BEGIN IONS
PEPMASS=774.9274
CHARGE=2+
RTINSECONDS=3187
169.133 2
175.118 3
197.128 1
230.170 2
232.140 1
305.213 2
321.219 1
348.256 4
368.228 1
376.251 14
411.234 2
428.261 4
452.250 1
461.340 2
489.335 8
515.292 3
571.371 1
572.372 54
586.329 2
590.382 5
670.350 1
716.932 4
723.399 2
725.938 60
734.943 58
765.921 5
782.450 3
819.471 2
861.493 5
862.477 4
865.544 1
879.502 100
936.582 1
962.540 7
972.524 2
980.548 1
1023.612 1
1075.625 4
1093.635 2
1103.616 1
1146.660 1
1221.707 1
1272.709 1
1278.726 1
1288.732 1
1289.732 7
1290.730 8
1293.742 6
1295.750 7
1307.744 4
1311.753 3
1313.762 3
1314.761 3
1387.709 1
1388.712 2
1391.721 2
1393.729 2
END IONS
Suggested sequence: (tmtpro)-AIT(ph)PPVASPVGR
Confidence in the match: almost certain, 99%
PTMs: a TMTpro tag on the N-terminus and phosphorylation on T3
Molecular formula: C60[13C]7H115N16[15N]2O21P
Monoisotopic mass: 1547.8397 Da
Mass error: +0.3 ppm
Matched intensity: 68%
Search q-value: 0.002
Protein: Trafficking protein particle complex subunit 14 (TRAPPC14, Q8WVR3)
Residues: 539-550
Protein's organism: Homo sapiens
Order not shown by the fragments: P5-V6, P9-V10
Explained peaks: 175.12 y1, 232.14 y2, 428.26 y4, 515.29 y5, 586.33 y6, 782.45 y8, 879.50 y9, 376.25 b1, 489.34 b2, 670.35 b3, 411.23 y4-17, 861.49 y9-18, 862.48 y9-17, 962.54 y10-98, 1075.63 y11-98, 572.37 b3-98, 865.54 b6-98, 936.58 b7-98, 1023.61 b8-98, 348.26 a1, 461.34 a2, 725.94 precursor-98^2+, 765.92 precursor-18^2+, 169.13 internal-PV-28, 197.13 internal-PV, 452.25 internal-PPVAS, 305.21 whole tag

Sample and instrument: In terms of species, the sample is from Homo sapiens. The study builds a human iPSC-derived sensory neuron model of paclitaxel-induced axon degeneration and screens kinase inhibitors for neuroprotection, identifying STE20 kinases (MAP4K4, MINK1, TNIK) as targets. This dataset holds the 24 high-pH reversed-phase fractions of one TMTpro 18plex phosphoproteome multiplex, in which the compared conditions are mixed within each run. Recorded for this sample: run type: fraction series; extract: Fe-NTA phosphopeptide enrichment; fraction: 6. The proteins had been digested by trypsin. MS/MS on Orbitrap Ascend, fragmentation by HCD.